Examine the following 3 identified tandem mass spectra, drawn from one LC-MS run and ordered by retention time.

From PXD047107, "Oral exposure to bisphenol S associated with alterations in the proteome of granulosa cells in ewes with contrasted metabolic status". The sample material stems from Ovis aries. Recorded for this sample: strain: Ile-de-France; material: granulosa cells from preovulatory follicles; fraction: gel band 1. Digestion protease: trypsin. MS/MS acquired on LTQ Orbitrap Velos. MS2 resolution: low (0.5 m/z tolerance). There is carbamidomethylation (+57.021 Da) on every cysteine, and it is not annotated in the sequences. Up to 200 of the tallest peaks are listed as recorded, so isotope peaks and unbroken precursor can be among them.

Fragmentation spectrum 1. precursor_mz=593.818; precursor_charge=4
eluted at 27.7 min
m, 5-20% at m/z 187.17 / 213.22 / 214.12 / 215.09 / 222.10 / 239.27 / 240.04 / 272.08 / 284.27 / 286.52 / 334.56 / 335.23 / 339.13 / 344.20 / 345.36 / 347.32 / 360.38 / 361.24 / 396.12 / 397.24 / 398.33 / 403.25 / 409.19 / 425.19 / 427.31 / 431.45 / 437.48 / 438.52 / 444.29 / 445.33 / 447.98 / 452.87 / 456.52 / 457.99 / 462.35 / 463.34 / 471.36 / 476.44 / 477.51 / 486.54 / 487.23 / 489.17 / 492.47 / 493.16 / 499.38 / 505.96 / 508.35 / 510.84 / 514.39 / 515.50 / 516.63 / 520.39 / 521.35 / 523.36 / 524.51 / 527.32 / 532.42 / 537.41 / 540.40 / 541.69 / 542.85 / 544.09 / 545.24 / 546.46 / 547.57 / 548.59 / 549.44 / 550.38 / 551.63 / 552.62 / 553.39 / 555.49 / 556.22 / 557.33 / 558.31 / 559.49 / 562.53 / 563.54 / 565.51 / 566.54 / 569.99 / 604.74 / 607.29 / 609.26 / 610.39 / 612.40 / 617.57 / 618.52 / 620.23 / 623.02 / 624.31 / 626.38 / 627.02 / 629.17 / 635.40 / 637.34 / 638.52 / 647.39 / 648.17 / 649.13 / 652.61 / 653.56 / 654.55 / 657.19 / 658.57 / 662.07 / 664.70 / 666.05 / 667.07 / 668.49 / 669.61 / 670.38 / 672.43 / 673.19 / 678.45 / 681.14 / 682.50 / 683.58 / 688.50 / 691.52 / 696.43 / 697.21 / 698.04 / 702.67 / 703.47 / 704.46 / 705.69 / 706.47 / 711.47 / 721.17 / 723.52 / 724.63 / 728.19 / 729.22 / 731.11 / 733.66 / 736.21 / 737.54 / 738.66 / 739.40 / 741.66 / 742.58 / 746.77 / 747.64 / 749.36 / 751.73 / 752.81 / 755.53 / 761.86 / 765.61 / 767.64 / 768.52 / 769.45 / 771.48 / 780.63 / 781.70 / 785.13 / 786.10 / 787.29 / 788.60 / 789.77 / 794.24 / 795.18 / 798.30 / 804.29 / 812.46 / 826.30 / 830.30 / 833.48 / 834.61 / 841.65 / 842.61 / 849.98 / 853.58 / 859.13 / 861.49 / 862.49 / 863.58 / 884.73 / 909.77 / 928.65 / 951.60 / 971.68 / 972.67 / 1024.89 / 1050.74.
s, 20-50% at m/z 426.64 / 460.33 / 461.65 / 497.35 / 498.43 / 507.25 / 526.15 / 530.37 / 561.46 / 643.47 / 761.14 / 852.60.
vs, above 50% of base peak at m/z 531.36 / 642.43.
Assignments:
361.24,y3
460.33,y4
531.36,y5
668.49,y6
755.53,y7
852.60,y8
951.60,y9
1050.74,y10
526.15,y10++
561.46,y11++
555.49,b5
662.07,b12++
711.47,b13++
761.14,b14++
626.38,b6 or b11++
532.42,y5 isotope
853.58,y8 isotope
Candidate: KPVTEAQSCHLAVVPSHAVVSR
Est. probability: 0.99
Modified residues: only the fixed ones

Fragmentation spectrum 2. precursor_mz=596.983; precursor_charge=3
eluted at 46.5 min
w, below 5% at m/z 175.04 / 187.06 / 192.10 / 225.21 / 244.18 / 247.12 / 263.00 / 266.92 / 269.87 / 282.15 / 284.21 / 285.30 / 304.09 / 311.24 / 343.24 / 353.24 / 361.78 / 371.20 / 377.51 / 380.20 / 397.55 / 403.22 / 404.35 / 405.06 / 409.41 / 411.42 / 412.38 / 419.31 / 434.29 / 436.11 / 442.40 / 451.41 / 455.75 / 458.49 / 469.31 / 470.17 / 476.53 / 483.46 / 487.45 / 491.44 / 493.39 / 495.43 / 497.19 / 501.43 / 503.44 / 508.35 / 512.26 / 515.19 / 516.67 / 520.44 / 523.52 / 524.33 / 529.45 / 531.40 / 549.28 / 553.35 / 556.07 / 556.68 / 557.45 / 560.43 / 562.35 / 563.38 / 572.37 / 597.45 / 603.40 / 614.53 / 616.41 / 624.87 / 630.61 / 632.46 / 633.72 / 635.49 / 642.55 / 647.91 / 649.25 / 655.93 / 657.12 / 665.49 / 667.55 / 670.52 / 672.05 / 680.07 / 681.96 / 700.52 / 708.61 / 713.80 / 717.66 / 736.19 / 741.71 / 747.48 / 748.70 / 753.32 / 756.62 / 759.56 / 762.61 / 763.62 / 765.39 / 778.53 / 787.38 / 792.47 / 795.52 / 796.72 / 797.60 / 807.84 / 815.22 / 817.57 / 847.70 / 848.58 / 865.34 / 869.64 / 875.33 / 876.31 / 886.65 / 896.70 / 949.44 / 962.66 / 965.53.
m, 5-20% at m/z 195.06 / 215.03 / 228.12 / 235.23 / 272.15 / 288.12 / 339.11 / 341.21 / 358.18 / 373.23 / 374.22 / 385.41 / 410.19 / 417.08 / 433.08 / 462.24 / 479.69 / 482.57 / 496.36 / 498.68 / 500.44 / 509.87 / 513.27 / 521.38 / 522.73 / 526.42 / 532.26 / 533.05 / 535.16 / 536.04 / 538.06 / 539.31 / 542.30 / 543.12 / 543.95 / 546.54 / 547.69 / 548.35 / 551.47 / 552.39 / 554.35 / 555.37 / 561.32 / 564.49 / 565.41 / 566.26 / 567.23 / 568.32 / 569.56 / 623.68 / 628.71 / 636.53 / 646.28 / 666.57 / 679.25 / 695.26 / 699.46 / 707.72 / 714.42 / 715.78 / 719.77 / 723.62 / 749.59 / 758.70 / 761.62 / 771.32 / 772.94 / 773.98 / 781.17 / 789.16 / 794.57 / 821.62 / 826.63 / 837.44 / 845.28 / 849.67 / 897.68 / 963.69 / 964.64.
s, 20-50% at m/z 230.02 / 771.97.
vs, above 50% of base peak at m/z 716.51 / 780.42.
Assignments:
272.15,y2
433.08,y8++
482.57,y9++
716.51,y14++
780.42,y15++
230.02,b2
358.18,b3
512.26,b5
Candidate: TQQPGLEAVAQVASHPR
Est. probability: 0.99
Modified residues: none

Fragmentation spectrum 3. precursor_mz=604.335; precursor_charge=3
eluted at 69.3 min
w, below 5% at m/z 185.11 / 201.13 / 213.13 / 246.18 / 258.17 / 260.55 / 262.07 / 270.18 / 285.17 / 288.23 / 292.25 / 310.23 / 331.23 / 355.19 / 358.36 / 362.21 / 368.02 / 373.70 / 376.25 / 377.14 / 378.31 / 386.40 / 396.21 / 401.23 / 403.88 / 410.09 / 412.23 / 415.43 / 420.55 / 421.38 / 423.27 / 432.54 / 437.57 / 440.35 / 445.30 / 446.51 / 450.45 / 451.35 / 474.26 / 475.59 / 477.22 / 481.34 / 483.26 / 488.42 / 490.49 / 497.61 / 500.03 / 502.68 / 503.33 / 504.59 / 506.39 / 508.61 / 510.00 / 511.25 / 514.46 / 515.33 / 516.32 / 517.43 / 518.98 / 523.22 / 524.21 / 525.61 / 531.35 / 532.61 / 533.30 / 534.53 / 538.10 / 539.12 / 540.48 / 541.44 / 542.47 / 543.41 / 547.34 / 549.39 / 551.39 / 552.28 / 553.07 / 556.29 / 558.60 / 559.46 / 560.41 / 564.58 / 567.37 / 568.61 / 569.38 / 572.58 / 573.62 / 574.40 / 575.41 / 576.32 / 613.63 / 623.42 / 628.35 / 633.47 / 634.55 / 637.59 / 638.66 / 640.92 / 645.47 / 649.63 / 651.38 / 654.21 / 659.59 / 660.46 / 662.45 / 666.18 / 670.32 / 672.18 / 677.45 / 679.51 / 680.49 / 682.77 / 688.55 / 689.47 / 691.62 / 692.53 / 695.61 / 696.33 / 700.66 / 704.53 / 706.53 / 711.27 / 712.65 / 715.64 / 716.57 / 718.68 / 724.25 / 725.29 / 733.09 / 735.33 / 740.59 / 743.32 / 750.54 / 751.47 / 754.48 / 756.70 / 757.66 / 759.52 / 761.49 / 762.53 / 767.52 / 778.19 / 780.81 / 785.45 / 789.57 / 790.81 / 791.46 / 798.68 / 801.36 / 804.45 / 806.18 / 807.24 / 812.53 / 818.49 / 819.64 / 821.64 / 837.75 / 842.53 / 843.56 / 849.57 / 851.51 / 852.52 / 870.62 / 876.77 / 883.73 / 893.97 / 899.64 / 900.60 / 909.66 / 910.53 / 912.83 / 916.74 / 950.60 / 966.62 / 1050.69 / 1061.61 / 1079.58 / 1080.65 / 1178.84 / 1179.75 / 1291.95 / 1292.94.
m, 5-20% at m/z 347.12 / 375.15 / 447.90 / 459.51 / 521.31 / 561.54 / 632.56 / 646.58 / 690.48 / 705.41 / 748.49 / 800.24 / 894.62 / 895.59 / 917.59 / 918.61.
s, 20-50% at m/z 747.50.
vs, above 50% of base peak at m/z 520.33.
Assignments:
423.27,y3
520.33,y4
690.48,y6
747.50,y7
894.62,y8
447.90,y8++
800.24,y14++
213.13,b2
761.49,b6
818.49,b7
917.59,b8
459.51,b8++
561.54,b10++
646.58,b12++
521.31,y4 isotope
691.62,y6 isotope
748.49,y7 isotope
819.64,b7 isotope
895.59,y8 isotope
918.61,b8 isotope
Candidate: LVYKEQGVFGGIPTFR
Est. probability: 0.99
Modified residues: none